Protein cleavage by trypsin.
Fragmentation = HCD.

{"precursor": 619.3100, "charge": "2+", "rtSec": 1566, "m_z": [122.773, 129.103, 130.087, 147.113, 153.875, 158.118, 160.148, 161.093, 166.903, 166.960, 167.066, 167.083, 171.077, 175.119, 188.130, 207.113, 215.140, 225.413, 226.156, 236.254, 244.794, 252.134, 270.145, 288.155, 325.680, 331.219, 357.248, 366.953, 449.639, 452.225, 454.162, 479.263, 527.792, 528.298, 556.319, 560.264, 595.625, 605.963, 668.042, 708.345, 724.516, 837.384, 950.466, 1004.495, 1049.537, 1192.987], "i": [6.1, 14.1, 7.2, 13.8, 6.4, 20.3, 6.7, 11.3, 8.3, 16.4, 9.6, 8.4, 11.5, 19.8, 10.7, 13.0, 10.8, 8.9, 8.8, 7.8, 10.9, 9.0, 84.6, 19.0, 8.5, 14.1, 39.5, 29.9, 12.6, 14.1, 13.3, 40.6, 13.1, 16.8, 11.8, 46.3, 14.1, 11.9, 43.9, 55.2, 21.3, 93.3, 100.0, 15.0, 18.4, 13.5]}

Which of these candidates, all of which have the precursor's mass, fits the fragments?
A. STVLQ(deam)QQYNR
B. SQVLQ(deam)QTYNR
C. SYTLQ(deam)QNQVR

Chosen: A (STVLQ(deam)QQYNR).

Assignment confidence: fairly confident
Ions assigned: 161.093: a2+; 171.077: b2-H2O+; 175.119: y1+; 270.145: b3-H2O+; 288.155: b3+; 452.225: y3+; 708.345: y5+; 837.384: y6+; 950.466: y7+; 1049.537: y8+